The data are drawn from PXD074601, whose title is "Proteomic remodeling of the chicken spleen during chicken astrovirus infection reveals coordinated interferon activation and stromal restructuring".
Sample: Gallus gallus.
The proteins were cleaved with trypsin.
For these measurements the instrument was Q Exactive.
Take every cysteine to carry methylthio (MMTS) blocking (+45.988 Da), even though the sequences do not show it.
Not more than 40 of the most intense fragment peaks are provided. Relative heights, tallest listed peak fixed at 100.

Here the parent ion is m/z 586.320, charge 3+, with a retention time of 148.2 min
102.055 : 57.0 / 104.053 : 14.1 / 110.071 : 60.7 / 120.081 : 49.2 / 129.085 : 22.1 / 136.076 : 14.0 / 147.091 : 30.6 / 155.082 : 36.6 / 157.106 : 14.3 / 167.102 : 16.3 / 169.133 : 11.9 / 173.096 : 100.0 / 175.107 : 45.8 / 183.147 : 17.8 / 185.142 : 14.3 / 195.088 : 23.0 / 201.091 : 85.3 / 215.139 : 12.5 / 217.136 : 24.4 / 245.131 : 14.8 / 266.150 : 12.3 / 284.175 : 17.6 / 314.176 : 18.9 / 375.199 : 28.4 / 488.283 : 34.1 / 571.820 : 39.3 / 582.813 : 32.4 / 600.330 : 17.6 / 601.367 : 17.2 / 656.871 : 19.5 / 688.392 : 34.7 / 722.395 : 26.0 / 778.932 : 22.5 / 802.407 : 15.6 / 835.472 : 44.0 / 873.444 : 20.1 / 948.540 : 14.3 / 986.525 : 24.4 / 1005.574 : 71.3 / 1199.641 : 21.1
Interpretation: AEIMLGHGLFSLLAER
Estimated confidence: 0.99
Modified residues: none; Molecular formula: C79H129N21O22S; Theoretical neutral mass: 1755.9342 Da; Bond coverage: 12 of 15; From protein: LPS responsive beige-like anchor protein (LRBA, A0A8V0XM98); Location: 819-834; Measured neutral mass: 1755.938 Da; Residues the ladder does not order: A1-E2, A14-R16
Explained peaks: imm E 102.055 | imm M 104.053 | imm H 110.071 | imm F 120.081 | internal GH 195.088 | b2 201.091 | internal IM-CO 217.136 | internal IM 245.131 | b3 314.176 | y3 375.199 | y4 488.283 | y10^2 571.820 | y11^2 600.330 | y5 601.367 | y12^2 656.871 | y6 688.392 | y13^2 722.395 | y14^2 778.932 | y7 835.472 | y8 948.540 | y9 1005.574 | y11 1199.641